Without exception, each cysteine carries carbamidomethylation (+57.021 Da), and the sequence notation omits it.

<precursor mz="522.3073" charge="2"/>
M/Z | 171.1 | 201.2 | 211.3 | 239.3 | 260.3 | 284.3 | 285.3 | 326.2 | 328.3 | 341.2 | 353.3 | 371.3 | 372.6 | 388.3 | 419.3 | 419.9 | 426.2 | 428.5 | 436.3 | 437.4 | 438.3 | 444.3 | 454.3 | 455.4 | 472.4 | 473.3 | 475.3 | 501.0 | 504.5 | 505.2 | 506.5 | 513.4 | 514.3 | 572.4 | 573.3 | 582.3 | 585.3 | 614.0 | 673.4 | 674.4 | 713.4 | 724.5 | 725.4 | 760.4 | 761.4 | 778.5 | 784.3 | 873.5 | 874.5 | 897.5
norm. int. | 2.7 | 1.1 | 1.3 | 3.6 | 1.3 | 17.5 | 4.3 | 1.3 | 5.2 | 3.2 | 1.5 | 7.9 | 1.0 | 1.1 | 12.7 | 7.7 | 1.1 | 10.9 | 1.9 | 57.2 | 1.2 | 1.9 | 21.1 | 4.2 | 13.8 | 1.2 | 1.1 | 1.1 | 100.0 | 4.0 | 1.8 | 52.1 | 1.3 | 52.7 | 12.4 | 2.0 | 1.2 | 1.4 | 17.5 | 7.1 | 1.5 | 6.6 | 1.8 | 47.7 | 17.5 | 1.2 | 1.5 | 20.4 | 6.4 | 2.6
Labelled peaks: 572.4 y_5; 673.4 y_6 +T; 760.4 y_7 +S; 873.5 y_8 +I; 437.4 y_8++; 171.1 b_2 +GI; 284.3 b_3 +I; 472.4 b_5 +ST; 897.5 b_9; 328.3 y_6-H2O++; 428.5 y_8-H2O++; 454.3 b_5-H2O; 513.4 precursor-H2O++; 455.4 b_5-H2O 13C; 473.3 b_5 13C; 573.3 y_5 13C; 674.4 y_6 13C; 761.4 y_7 13C; 874.5 y_8 13C
Call: GIISTPSQLK
Certainty: 0.99
Mods: none
Bonds covered: 5 of 9
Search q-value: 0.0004
Neutral mass: 1042.600 Da
Order not shown by the fragments: G1-I2, P6-L9

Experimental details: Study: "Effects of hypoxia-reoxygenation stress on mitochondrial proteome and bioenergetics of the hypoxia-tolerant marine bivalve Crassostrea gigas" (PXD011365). Source species: Magallana gigas. The sample: material: gill mitochondria; extract: phosphoprotein-enriched mitochondrial proteins. Cleaved with trypsin. Fragment tolerance: 0.5 m/z.